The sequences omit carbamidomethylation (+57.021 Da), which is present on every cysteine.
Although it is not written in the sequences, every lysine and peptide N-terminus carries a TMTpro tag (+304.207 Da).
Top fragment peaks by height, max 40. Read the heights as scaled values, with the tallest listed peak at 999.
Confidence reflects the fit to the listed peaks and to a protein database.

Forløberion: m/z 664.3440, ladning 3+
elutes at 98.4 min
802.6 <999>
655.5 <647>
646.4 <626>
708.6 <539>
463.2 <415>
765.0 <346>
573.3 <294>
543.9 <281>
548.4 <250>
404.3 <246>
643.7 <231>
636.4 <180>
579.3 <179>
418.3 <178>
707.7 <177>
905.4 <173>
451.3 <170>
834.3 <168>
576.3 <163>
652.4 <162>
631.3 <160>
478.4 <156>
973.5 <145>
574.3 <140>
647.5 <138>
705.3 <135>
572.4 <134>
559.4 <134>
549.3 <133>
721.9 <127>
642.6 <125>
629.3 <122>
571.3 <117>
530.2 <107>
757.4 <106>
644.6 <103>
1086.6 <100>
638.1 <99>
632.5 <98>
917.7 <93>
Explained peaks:
m/z 463.2: y(3)+
m/z 576.3: y(4)+
m/z 705.3: y(5)+
m/z 834.3: y(6)+
m/z 905.4: y(7)+
m/z 418.3: b(1)+
m/z 572.4: b(3)+
m/z 629.3: b(4)+
m/z 757.4: b(5)+
m/z 973.5: b(7)+
m/z 1086.6: b(8)+
m/z 543.9: b(8)++
m/z 579.3: b(9)++
m/z 708.6: b(11)++
m/z 765.0: b(12)++
m/z 478.4: b(7)-H2O++
Peptide: LGPGQSEIAEELCQR (0.99)
Modifications: only the fixed ones; Monoisotopic mass: 1990.0114 Da; Explained intensity: 38%; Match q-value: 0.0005; Protein match: Myomegalin (PDE4DIP, Q5VU43); Residues: 605-619; Neutral mass: 1990.010 Da; Order not fixed by the main ion series: G2-P3, S6-E7, C13-R15

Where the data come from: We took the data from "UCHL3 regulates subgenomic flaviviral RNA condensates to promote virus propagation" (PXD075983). Biological source: Homo sapiens. Sample conditions: strain: HEK293; material: streptavidin pulldown of cell lysate; extract: biotinylated proteins (BASU proximity labelling, streptavidin enrichment); mixed conditions: ZIKV sfRNA-BoxB or control RNA motif, Zika virus or mock infection. Proteins were digested with trypsin. MS/MS on Q Exactive HF, fragmentation by CID. Fragment m/z values are accurate only to about 0.5.